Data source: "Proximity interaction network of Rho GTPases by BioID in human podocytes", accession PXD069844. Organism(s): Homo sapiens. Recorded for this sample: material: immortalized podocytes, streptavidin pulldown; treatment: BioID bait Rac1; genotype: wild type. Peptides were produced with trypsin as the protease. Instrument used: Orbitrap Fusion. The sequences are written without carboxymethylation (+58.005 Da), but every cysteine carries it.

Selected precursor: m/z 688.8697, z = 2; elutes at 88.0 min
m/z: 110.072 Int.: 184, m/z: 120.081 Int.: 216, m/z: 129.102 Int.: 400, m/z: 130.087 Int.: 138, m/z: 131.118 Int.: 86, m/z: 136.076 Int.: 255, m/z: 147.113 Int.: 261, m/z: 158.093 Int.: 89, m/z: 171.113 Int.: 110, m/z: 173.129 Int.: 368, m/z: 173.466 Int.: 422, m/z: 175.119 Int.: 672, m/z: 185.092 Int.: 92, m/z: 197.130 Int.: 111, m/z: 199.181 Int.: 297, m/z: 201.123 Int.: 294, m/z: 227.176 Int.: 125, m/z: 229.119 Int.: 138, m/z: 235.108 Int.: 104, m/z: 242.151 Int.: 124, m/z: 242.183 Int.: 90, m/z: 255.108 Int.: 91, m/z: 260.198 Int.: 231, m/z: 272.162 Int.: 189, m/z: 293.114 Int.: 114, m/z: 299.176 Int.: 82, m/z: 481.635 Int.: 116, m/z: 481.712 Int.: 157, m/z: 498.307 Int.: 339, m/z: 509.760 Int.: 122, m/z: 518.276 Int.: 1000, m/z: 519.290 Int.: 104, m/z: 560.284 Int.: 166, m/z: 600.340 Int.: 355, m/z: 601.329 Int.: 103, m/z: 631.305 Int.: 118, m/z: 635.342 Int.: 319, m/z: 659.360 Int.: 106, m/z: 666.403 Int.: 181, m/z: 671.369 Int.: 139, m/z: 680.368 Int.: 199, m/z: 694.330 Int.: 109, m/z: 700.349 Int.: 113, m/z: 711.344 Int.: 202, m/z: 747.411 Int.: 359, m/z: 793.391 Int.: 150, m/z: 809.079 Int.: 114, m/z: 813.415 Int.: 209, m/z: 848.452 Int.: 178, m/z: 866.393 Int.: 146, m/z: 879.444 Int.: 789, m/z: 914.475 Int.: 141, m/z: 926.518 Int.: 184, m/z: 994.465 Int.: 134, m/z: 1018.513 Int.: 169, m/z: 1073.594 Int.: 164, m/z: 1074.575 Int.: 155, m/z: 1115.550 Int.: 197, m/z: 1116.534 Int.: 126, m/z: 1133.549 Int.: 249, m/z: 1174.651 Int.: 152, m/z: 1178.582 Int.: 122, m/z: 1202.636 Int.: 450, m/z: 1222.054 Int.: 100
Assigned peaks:
y1 +R 175.119
y5 711.344
y7 +PA 879.444
y8 2+ +R 518.276
b2 +LI 227.176
b4 +DR 498.307
b6 +PA 666.403
b8 +PY 926.518
b9 +F 1073.594
b10 +E 1202.636
y1-NH3 158.093
y5-NH3 694.330
y8-NH3 1018.513
y8-NH3 2+ 509.760
y9-NH3 1133.549
a2 199.181
prec-NH3 2+ 680.368
int ID-CO 201.123
int ID 229.119
immonium F 120.081
immonium Y 136.076
Candidates:
- LIDRPAPYFER [high, 99%]
Mods: none | Chemical formula: C64H97N17O17 | Monoisotopic mass: 1375.7248 Da | Precursor error: +0.0 ppm | Intensity explained: 46% | Cleavages seen: 7 of 10 | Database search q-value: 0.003 | Protein: Band 4.1-like protein 3 (EPB41L3, Q9Y2J2) | Organism: Homo sapiens